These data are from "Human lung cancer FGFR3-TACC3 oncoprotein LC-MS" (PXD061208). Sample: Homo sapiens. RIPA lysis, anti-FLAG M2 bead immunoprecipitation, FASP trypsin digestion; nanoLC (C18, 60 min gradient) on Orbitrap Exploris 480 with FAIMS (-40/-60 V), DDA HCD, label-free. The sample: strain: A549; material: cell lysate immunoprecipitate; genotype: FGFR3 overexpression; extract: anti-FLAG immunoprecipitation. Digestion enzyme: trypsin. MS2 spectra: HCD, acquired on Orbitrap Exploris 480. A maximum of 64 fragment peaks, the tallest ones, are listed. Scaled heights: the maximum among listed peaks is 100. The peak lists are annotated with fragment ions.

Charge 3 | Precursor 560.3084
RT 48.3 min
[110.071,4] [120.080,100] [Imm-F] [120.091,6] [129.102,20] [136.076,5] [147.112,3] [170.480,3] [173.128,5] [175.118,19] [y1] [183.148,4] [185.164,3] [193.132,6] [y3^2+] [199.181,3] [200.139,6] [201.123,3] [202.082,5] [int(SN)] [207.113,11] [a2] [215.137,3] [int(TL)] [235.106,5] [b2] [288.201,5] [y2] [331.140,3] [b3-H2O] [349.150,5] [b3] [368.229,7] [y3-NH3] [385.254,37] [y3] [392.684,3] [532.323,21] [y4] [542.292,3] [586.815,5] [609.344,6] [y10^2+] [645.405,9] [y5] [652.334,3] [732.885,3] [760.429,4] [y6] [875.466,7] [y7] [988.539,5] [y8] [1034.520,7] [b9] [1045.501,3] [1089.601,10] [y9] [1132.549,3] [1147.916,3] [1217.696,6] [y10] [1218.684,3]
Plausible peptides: {"FSNIKTLDDLFPLR": "99%"}
Modifications: none
Formula: C78H123N19O22
Precursor mass error: -3.4 ppm
Bonds covered: 12 of 13